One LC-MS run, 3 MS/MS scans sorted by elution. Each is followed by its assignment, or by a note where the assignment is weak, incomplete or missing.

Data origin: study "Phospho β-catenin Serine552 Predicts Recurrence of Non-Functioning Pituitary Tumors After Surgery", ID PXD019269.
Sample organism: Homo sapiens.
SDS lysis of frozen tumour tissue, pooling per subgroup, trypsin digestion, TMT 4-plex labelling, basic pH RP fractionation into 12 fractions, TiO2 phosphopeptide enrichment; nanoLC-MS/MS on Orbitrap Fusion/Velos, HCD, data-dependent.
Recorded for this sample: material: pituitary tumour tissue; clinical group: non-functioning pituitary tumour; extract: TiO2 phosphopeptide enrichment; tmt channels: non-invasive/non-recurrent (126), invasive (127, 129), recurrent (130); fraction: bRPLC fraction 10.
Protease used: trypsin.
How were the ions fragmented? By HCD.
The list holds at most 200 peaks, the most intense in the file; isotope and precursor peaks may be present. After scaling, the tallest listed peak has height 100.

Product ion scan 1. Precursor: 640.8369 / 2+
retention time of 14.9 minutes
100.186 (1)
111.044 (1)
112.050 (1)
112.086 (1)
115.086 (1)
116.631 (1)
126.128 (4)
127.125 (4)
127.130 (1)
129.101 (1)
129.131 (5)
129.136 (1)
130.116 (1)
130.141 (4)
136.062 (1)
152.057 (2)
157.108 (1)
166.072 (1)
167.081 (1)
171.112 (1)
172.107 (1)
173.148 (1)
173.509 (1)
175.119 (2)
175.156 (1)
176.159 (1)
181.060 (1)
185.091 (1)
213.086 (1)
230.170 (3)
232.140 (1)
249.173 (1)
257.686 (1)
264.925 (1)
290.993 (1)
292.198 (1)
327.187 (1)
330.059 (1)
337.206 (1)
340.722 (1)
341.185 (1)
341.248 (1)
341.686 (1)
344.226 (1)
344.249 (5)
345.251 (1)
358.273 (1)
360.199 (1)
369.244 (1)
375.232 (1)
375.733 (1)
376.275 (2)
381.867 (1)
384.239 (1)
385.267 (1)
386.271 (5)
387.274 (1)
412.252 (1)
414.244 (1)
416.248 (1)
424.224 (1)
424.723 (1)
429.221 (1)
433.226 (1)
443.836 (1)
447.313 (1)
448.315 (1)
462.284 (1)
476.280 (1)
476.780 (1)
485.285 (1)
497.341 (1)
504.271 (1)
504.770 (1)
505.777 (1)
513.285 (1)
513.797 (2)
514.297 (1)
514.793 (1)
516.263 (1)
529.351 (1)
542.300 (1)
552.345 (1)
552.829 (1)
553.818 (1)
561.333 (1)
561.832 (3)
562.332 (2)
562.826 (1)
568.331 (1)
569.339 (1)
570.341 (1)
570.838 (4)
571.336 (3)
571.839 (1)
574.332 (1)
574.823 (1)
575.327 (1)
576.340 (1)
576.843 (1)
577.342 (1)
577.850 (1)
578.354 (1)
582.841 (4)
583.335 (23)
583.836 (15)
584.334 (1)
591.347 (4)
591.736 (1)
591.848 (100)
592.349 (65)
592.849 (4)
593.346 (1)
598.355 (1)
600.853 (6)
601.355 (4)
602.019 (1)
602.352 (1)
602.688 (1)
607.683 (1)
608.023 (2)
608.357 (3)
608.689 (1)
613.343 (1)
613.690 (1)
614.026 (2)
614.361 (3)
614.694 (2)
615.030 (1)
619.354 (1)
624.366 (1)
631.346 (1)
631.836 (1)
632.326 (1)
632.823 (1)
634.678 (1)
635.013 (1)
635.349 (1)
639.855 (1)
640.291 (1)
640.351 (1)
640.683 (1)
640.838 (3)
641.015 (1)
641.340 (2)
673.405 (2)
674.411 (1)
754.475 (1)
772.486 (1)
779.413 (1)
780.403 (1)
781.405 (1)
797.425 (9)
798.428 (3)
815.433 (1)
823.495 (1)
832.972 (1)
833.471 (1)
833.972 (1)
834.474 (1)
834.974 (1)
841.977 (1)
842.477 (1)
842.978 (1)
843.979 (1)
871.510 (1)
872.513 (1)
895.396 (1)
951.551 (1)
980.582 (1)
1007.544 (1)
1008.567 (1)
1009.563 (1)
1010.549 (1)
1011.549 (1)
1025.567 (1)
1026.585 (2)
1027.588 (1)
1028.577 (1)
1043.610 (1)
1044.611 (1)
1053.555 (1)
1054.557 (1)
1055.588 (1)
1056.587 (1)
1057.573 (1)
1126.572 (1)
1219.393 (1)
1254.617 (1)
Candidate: [+229.1629]-RPSALS[+79.9663]QGR
Match probability: 0.45
Not ruled out: [+229.1629]-RPS[+79.9663]ALSQGR (prob. 0.40)
The fragments leave the site open.
What each peak is under the best match: imm R-NH3 112.086 | tag reporter 126.128 | tag reporter 127.125 | tag reporter 127.130 | tag reporter 129.131 | tag reporter 129.136 | tag reporter 130.141 | y1-H2O 157.108 | int. PS-H2O 167.081 | y1 175.119 | int. PS 185.091 | intact tag 230.170 | y2 232.140 | a1 358.273 | y3 360.199 | b1 386.271 | b1 13C 387.274 | b6-H3PO4²⁺ 412.252 | y4-H3PO4 429.221 | b7-H3PO4²⁺ 476.280 | b7-H3PO4²⁺ 13C 476.780 | b7-H2O²⁺ 516.263 | y5-H3PO4 542.300 | b3-H2O 552.345 | precursor-H3PO4²⁺ 591.848 | precursor-H3PO4²⁺ 13C 592.349 | precursor-H3PO4²⁺ 13C2 592.849 | precursor-H3PO4²⁺ 13C3 593.346 | y6-H3PO4 613.343 | b4-NH3 624.366 | precursor-H2O²⁺ 631.836 | precursor-NH3²⁺ 632.326 | precursor-NH3²⁺ 13C 632.823 | precursor²⁺ 640.838 | precursor²⁺ 13C 641.340 | b5 754.475 | y8-H3PO4 797.425 | y8-H3PO4 13C 798.428 | b6-H3PO4 823.495 | y8 895.396 | b7-H3PO4 951.551 | b8-H3PO4 1008.567 | b8-H3PO4 13C 1009.563

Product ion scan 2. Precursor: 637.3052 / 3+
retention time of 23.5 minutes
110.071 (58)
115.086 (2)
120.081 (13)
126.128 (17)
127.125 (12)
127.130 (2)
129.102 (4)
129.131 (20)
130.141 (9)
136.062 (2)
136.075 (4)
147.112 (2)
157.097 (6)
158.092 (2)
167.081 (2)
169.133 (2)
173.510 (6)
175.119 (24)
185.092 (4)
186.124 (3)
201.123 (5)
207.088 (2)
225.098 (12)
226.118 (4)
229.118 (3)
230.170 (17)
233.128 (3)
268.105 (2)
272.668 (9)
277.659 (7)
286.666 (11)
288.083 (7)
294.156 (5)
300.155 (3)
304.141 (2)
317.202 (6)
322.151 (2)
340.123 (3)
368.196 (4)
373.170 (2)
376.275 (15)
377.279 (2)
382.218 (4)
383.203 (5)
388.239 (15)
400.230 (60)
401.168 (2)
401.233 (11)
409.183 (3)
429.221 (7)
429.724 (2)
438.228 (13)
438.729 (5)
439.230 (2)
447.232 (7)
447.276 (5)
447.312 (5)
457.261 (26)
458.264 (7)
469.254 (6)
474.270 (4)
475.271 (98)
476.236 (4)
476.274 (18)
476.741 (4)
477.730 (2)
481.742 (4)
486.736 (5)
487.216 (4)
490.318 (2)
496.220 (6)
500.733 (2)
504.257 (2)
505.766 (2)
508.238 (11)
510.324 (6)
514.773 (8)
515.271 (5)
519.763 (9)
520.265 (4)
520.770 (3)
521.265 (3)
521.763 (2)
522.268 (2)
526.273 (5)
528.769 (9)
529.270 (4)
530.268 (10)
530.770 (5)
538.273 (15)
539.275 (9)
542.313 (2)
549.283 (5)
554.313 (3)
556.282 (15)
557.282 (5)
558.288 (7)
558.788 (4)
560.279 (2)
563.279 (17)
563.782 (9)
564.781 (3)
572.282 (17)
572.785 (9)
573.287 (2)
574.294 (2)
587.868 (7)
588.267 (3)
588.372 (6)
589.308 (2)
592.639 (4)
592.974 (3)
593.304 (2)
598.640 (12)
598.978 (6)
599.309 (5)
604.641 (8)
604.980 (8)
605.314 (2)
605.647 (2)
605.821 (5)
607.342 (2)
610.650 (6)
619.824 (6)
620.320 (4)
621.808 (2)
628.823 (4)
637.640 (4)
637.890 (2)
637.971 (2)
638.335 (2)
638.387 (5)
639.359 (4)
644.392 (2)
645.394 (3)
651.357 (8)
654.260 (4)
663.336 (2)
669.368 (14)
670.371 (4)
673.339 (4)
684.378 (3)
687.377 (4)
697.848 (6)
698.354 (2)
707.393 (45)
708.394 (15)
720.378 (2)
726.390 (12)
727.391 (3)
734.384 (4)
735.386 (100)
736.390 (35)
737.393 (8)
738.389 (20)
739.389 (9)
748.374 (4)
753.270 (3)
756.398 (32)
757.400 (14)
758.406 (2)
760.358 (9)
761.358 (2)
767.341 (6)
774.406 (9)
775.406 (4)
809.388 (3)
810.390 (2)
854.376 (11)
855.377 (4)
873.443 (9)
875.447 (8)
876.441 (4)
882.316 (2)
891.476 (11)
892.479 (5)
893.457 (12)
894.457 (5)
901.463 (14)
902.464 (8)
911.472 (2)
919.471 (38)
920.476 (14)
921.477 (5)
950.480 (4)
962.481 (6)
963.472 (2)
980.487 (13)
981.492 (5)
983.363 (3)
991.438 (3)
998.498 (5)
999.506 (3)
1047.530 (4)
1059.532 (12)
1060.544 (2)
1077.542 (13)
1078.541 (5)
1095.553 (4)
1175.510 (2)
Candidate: [+229.1629]-SASPYPSHSLSS[+79.9663]PQR
Match probability: 0.98
Not ruled out: none in contention
Mods: a TMT 6/10/11-plex tag on the N-terminus and phosphorylation on S12
Theoretical neutral mass: 1908.8934 Da
Precursor mass error: +0.2 ppm
Cleavages seen: 10 of 14
Order not fixed by the main ion series: P4-Y5, P6-S7, S11-S12, P13-Q14
What each peak is: imm H 110.071 | tag reporter 126.128 | tag reporter 127.125 | tag reporter 127.130 | tag reporter 129.131 | tag reporter 130.141 | imm Y 136.075 | int. SP-CO 157.097 | y1-NH3 158.092 | int. SP-H2O 167.081 | y1 175.119 | int. SP 185.092 | int. SL 201.123 | int. SH-H2O 207.088 | int. SH 225.098 | int. PQ 226.118 | intact tag 230.170 | int. PSH-H2O 304.141 | b1 317.202 | int. PSH 322.151 | y3-H2O 382.218 | y3-NH3 383.203 | b2 388.239 | y3 400.230 | y3 13C 401.233 | int. PSHS 409.183 | y8-H3PO4²⁺ 447.232 | a3 447.276 | b3-H2O 457.261 | b3-H2O 13C 458.264 | y4-H3PO4 469.254 | b3 475.271 | b3 13C 476.274 | y8-H2O²⁺ 487.216 | y8²⁺ 496.220 | b8-H2O²⁺ 519.763 | b8-H2O²⁺ 13C 520.265 | b8-H2O²⁺ 13C2 520.770 | int. PSHSL 522.268 | b8²⁺ 528.769 | b8²⁺ 13C 529.270 | b4-H2O 554.313 | y5-H3PO4 556.282 | y5-H3PO4 13C 557.282 | b9-H2O²⁺ 563.279 | b9-H2O²⁺ 13C 563.782 | b9²⁺ 572.282 | b9²⁺ 13C 572.785 | b9²⁺ 13C2 573.287 | y10²⁺ 588.267 | precursor-H3PO4³⁺ 604.641 | precursor-H3PO4³⁺ 13C 604.980 | precursor-H3PO4³⁺ 13C2 605.314 | precursor-H3PO4³⁺ 13C3 605.647 | b10-H2O²⁺ 619.824 | b10-H2O²⁺ 13C 620.320 | b10²⁺ 628.823 | y5 654.260 | b11-H2O²⁺ 663.336 | y6-H3PO4 669.368 | y6-H3PO4 13C 670.371 | a5 707.393 | a5 13C 708.394 | b5 735.386 | b5 13C 736.390 | b5 13C2 737.393 | y14-H3PO4²⁺ 748.374 | y7-H3PO4 756.398 | y7-H3PO4 13C 757.400 | y7-H3PO4 13C2 758.406 | y6 767.341 | y7 854.376 | y7 13C 855.377 | a7 891.476 | a7 13C 892.479 | y8-H3PO4 893.457 | y8-H3PO4 13C 894.457 | b7-H2O 901.463 | b7-H2O 13C 902.464 | b7 919.471 | b7 13C 920.476 | b7 13C2 921.477 | y9-H3PO4 980.487 | y9-H3PO4 13C 981.492 | y8 991.438 | y10-H3PO4 1077.542 | y10-H3PO4 13C 1078.541 | y10 1175.510

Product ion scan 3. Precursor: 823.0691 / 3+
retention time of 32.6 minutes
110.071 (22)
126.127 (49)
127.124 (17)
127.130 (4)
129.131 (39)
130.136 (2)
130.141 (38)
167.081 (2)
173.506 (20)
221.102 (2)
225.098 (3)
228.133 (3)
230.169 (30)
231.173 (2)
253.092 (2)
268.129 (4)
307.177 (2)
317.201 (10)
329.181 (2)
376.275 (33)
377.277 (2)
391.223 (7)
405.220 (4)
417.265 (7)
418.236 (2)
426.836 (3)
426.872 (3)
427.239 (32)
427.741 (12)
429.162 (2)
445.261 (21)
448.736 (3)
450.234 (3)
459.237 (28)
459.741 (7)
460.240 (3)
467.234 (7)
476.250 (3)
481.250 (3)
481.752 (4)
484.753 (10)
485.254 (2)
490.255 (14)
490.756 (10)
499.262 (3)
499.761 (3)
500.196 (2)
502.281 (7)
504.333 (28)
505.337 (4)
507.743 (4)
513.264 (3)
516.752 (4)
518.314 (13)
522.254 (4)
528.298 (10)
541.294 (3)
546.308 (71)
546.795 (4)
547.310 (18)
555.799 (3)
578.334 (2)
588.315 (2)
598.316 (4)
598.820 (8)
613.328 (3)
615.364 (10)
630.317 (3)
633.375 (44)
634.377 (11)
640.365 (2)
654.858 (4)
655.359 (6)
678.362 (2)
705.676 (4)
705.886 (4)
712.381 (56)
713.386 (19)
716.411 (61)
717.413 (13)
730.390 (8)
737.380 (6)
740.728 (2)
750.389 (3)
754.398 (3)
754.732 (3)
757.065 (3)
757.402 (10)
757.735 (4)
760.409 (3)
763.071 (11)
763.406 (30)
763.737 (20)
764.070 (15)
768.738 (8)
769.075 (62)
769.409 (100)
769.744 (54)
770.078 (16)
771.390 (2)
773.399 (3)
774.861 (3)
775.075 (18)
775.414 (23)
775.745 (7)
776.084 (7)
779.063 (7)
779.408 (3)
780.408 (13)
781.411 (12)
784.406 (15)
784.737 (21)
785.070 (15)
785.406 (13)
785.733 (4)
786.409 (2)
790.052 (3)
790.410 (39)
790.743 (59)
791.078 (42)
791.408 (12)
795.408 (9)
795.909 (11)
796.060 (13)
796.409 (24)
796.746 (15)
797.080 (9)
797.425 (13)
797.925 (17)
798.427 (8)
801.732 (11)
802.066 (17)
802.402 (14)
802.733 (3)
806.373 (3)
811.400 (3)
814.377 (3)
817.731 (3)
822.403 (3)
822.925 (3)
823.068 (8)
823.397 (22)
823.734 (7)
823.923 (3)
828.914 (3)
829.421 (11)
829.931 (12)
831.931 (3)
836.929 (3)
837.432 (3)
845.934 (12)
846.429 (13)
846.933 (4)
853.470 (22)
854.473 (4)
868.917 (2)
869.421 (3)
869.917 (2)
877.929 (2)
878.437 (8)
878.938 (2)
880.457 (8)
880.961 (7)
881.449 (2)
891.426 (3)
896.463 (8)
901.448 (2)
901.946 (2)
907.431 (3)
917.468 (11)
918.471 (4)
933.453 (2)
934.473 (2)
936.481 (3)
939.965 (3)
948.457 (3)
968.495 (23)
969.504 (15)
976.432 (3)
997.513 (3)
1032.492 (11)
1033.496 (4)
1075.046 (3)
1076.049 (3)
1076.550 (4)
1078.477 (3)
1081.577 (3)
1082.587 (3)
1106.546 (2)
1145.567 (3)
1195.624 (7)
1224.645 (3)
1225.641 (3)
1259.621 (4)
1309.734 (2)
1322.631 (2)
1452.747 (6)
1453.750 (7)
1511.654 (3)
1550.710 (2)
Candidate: [+229.1629]-SQTPS[+79.9663]PSTLNIDHM[+15.9949]EQK[+229.1629]
Match probability: 0.95
Not ruled out: none in contention
Mods: a TMT 6/10/11-plex tag on the N-terminus, phosphorylation on S5, oxidation on M14 and a TMT 6/10/11-plex tag on K17
Theoretical neutral mass: 2466.1868 Da
Precursor mass error: -0.5 ppm
Cleavages seen: 12 of 16
Order not fixed by the main ion series: P4-S5, P6-S7, T8-L9, N10-I11
What each peak is: imm H 110.071 | tag reporter 126.127 | tag reporter 127.124 | tag reporter 127.130 | tag reporter 129.131 | tag reporter 130.136 | tag reporter 130.141 | intact tag 230.169 | intact tag 13C 231.173 | b1 317.201 | int. TLN 329.181 | y1 376.275 | y1 13C 377.277 | a2 417.265 | y5-CH4SO²⁺ 427.239 | y5-CH4SO²⁺ 13C 427.741 | b2 445.261 | y5-H2O²⁺ 450.234 | y5²⁺ 459.237 | y5²⁺ 13C 459.741 | y5²⁺ 13C2 460.240 | y6-CH4SO²⁺ 484.753 | y6-CH4SO²⁺ 13C 485.254 | y2 504.333 | y2 13C 505.337 | y6-H2O²⁺ 507.743 | int. PSTLN 513.264 | y6²⁺ 516.752 | a3 518.314 | b3-H2O 528.298 | b3 546.308 | b3 13C 547.310 | y8-CH4SO²⁺ 598.316 | y3-H2O 615.364 | y8²⁺ 630.317 | y3 633.375 | y3 13C 634.377 | b5-H3PO4 712.381 | b5-H3PO4 13C 713.386 | y4-CH4SO 716.411 | y4-CH4SO 13C 717.413 | y10²⁺ 737.380 | y4 780.408 | y4 13C 781.411 | precursor-H3PO4³⁺ 790.410 | precursor-H3PO4³⁺ 13C 790.743 | precursor-H3PO4³⁺ 13C2 791.078 | precursor-H3PO4³⁺ 13C3 791.408 | b13-H3PO4²⁺ 795.408 | b13-H3PO4²⁺ 13C 795.909 | y12-CH4SO²⁺ 797.425 | y12-CH4SO²⁺ 13C 797.925 | y12-CH4SO²⁺ 13C2 798.427 | precursor-CH4SO³⁺ 801.732 | precursor-CH4SO³⁺ 13C 802.066 | precursor-CH4SO³⁺ 13C2 802.402 | precursor-CH4SO³⁺ 13C3 802.733 | precursor³⁺ 823.068 | precursor³⁺ 13C 823.397 | precursor³⁺ 13C2 823.734 | y12²⁺ 829.421 | y5-CH4SO 853.470 | y5-CH4SO 13C 854.473 | b14-H3PO4²⁺ 868.917 | b14-H3PO4²⁺ 13C 869.421 | b14-H3PO4²⁺ 13C2 869.917 | b7-H3PO4 896.463 | y5 917.468 | y5 13C 918.471 | b15-H3PO4²⁺ 933.453 | y6-CH4SO 968.495 | y6-CH4SO 13C 969.504 | b7-H2O 976.432 | b8-H3PO4 997.513 | y6 1032.492 | y6 13C 1033.496 | y7-CH4SO 1081.577 | y7-CH4SO 13C 1082.587 | y8-CH4SO 1195.624 | b10-H3PO4 1224.645 | b10-H3PO4 13C 1225.641 | y8 1259.621 | b12-H3PO4 1452.747 | b12-H3PO4 13C 1453.750